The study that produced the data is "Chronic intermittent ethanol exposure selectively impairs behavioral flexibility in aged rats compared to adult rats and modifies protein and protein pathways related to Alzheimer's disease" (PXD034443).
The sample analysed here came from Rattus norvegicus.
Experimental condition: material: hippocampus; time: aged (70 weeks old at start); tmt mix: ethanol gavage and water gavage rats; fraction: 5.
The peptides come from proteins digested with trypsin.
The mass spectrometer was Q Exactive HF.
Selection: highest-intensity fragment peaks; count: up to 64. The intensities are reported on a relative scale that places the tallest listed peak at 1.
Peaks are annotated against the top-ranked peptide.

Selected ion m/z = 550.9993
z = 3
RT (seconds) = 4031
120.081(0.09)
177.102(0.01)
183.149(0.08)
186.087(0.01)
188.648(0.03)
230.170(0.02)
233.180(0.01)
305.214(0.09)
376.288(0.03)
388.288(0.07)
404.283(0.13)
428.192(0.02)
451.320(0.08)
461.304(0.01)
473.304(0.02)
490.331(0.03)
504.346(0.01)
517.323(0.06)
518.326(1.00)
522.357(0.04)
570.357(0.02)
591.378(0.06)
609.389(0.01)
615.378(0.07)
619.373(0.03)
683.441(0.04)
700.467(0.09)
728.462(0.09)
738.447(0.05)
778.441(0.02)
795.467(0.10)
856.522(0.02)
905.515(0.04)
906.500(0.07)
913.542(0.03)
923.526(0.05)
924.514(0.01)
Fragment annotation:
y1 +K(tmtpro)	451.320
y2 +A	522.357
y3 +S(-h2o)	591.378
y4 +F	738.447
y5 +G	795.467
y6 +Q	923.526
b1 +(tmtpro)-V	404.283
b2 +N	518.326
b3 +P	615.378
b4 +I	728.462
b5 +Q	856.522
b6 +G	913.542
y2-H2O	504.346
y5-NH3	778.441
y6-H2O	905.515
y6-NH3	906.500
a1	376.288
a2	490.331
a4	700.467
internal-QG	186.087
immonium F	120.081
cleaved tag	305.214
Candidate: (tmtpro)-VNPIQGFS(-h2o)AK(tmtpro)
Certainty: very likely
Also possible: -
Modifications: a TMTpro tag on the N-terminus, dehydration on S8 and a TMTpro tag on K10 | Molecular formula: C64[13C]14H125N15[15N]4O19 | Calculated monoisotopic mass: 1649.9750 Da | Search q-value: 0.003